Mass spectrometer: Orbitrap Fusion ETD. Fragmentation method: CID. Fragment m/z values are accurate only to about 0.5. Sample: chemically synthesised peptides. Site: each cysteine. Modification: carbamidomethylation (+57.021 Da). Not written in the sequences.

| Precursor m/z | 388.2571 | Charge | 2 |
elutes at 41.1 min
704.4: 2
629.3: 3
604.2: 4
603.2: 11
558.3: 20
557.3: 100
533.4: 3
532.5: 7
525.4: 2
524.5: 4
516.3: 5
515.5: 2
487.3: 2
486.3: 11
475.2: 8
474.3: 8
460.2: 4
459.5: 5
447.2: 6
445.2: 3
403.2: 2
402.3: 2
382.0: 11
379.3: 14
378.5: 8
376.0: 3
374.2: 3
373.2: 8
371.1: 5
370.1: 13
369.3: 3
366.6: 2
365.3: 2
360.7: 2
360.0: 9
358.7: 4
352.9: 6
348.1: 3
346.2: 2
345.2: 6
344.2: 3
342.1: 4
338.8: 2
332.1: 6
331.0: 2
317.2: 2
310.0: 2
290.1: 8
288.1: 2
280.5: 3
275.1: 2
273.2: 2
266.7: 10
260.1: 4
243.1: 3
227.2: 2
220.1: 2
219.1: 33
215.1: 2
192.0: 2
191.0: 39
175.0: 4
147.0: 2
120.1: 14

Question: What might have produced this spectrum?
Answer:
- FAALLIK (probable, 95%)

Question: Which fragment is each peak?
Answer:
ion	m/z
y5	557.3
a2	191.0
b2	219.1
y5 13C	558.3
precursor-H2O^2	379.3
y4	486.3
b3	290.1
y3	373.2
b5	516.3
y2	260.1
b6	629.3
y2-NH3	243.1
y3 13C	374.2
b4	403.2
y4 13C	487.3
y1	147.0